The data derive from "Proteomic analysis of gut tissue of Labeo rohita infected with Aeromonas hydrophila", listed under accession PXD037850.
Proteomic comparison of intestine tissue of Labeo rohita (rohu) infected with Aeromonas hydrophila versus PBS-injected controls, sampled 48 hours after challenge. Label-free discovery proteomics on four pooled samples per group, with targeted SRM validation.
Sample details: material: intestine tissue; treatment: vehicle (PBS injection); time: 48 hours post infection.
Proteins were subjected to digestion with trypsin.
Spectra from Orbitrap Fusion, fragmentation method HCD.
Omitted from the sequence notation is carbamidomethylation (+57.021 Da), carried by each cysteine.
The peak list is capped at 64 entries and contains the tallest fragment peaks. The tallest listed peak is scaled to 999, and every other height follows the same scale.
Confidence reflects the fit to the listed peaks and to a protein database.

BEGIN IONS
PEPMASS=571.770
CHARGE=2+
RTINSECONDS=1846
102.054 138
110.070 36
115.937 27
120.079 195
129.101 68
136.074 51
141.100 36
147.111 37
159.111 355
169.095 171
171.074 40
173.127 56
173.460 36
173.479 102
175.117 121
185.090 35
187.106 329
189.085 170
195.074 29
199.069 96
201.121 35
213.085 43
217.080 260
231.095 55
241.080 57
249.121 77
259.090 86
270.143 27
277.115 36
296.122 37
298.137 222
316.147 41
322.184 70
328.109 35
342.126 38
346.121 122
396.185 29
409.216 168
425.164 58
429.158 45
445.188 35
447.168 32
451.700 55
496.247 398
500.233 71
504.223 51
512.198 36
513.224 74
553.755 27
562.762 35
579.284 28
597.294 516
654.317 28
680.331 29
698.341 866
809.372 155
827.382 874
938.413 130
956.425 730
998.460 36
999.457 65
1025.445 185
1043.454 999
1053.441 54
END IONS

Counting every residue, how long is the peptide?
It has 10 residues.

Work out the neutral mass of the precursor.
1141.525 Da, from (m/z − 1.00728) × 2.

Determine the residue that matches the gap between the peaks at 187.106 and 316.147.
Measured gap 129.041 versus residue mass 129.043: a match to glutamate (E).

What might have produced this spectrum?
{"VSEETTSSFR": 0.99}

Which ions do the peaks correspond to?
102.054 is imm(E); 120.079 is imm(F); 159.111 is a_2; 169.095 is b_2-H2O; 171.074 is internal TS-H2O; 175.117 is y_1; 187.106 is b_2; 189.085 is internal TS; 199.069 is internal SE-H2O; 213.085 is internal ET-H2O; 217.080 is internal SE; 231.095 is internal ET; 241.080 is internal EE-H2O; 259.090 is internal EE; 298.137 is b_3-H2O; 316.147 is b_3; 322.184 is y_2; 328.109 is internal SEE-H2O; 346.121 is internal SEE; 409.216 is y_3; 445.188 is b_4; 447.168 is internal SEET; 496.247 is y_4; 513.224 is y_9-H2O^2; 562.762 is precursor-H2O^2; 579.284 is y_5-H2O; 597.294 is y_5; 680.331 is y_6-H2O; 698.341 is y_6; 809.372 is y_7-H2O; 827.382 is y_7; 938.413 is y_8-H2O; 956.425 is y_8; 1025.445 is y_9-H2O; 1043.454 is y_9

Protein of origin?
Collagen alpha-1(XII) chain (ROHU_016329, A0A498NK49), residues 1799 to 1808 (other genes whose proteins hold it: 1).